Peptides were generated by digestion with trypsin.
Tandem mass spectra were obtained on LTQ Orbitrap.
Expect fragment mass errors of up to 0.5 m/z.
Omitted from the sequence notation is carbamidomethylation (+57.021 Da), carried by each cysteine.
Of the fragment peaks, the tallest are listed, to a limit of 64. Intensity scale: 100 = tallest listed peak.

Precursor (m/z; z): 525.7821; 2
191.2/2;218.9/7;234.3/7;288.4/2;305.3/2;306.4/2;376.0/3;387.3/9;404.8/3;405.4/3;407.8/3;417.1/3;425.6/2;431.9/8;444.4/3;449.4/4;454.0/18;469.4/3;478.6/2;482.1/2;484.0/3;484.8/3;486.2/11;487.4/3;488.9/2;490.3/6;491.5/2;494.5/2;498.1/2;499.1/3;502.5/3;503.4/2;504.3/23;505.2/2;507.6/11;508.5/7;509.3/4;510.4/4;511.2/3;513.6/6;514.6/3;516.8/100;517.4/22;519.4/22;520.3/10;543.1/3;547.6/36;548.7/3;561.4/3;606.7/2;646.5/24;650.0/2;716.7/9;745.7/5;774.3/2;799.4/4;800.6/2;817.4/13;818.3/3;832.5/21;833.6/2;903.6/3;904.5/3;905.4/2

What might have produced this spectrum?
AFSVVGNAASK
Estimated confidence: 99%

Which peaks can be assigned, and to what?
p-H2O^2+ = 516.8 | y6 = 547.6 | y7 = 646.5 | b5 = 504.3 | y9 = 832.5 | b9 = 817.4 | b5-H2O = 486.2 | b4-H2O = 387.3 | y2 = 234.3 | b4 = 405.4 | b6 = 561.4 | y6 13C = 548.7 | b9 13C = 818.3 | b5-H2O 13C = 487.4 | b3 = 306.4 | b5 13C = 505.2 | y3 = 305.3 | y9 13C = 833.6 | a2 = 191.2

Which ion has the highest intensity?
At m/z 516.8 the ion is p-H2O^2+, which denotes the whole peptide after loss of water.

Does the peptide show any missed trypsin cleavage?
No.